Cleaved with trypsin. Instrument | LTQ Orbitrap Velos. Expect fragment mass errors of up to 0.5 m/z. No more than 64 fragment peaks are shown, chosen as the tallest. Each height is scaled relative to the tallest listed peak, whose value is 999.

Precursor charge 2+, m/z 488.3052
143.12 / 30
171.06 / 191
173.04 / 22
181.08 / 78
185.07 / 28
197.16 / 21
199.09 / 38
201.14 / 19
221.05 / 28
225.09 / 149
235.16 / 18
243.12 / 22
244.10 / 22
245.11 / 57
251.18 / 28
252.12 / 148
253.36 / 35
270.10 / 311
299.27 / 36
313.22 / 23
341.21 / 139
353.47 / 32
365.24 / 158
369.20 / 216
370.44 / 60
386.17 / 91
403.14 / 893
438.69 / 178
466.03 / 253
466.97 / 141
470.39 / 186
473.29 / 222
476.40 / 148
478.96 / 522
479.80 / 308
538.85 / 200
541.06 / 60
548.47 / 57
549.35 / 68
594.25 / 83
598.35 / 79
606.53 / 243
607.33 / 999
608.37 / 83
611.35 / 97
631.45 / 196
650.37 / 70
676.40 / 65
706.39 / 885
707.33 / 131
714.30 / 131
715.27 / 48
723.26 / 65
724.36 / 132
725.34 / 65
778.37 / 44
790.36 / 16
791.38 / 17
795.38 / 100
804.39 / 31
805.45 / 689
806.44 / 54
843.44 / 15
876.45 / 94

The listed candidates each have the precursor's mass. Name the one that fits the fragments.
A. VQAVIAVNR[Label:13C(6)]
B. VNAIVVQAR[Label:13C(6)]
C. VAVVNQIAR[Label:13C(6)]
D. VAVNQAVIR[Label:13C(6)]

C. b and y ions matched in the spectrum: 5 for A, 7 for B, 16 for C and 10 for D.

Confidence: very strong
Ions assigned: 143.12 -> a2+ | 171.06 -> b2+ | 181.08 -> y1+ | 252.12 -> y2+ or b3-H2O+ | 270.10 -> b3+ | 341.21 -> a4+ | 365.24 -> y3+ | 369.20 -> b4+ | 403.14 -> y7++ | 438.69 -> y8++ | 478.96 -> prec-H2O++ | 594.25 -> b6-NH3+ | 607.33 -> y5+ | 608.37 -> y5+ isotope | 611.35 -> b6+ | 706.39 -> y6+ | 724.36 -> b7+ | 725.34 -> b7+ isotope | 778.37 -> b8-NH3+ | 795.38 -> b8+ | 805.45 -> y7+ | 806.44 -> y7+ isotope | 876.45 -> y8+